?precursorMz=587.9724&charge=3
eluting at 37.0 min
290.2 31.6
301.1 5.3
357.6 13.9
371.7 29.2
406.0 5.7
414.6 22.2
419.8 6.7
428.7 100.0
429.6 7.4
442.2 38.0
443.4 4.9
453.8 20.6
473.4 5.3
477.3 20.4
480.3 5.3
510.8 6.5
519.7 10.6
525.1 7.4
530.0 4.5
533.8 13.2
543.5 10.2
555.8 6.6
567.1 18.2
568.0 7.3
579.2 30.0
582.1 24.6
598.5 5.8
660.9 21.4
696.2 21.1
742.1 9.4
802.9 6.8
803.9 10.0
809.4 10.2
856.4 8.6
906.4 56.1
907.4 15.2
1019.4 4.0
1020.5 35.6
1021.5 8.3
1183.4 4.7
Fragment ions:
* 480.3 = y4+
* 696.2 = y6+ +ES
* 809.4 = y7+ +L
* 906.4 = y8+ +P
* 453.8 = y8++
* 1020.5 = y9+ +N
* 510.8 = y9++
* 1183.4 = y10+ +Y
* 660.9 = y11++ +H
* 442.2 = b1+ +[+304.2071]-H
* 579.2 = b2+ +H
* 290.2 = b2++
* 371.7 = b3++ +Y
* 856.4 = b4+ +N
* 428.7 = b4++
* 477.3 = b5++ +P
* 533.8 = b6++ +L
* 598.5 = b7++ +E
* 582.1 = precursor-H2O+++
* 443.4 = b1+ M+1
* 907.4 = y8+ M+1
* 1021.5 = y9+ M+1
Proposed peptides:
1) [+304.2071]-HHYNPLESASFR (confidence 99%)
Modified residues: a TMTpro tag on the N-terminus | Molecular formula: C73[13C]7H117N21[15N]2O22 | Monoisotopic mass: 1760.8919 Da | Mass error: +2.0 ppm | Cleavages seen: 8 of 11 | From protein: Nebulette (NEBL, O76041) | Location: 244-255

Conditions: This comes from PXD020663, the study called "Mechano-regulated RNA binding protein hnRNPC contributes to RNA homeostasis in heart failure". Derived from Homo sapiens. FASP tryptic digestion, TMTpro 16-plex or TMT 10-plex labelling, basic reversed-phase prefractionation into 10 concatenated fractions, nanoLC on C18 Orbitrap Fusion Lumos, data-dependent SPS-MS3 reporter quantitation. Protease for the digest: trypsin. For these measurements the instrument was Orbitrap Fusion Lumos and fragmentation was done by CID. MS2 resolution: low (0.5 m/z tolerance).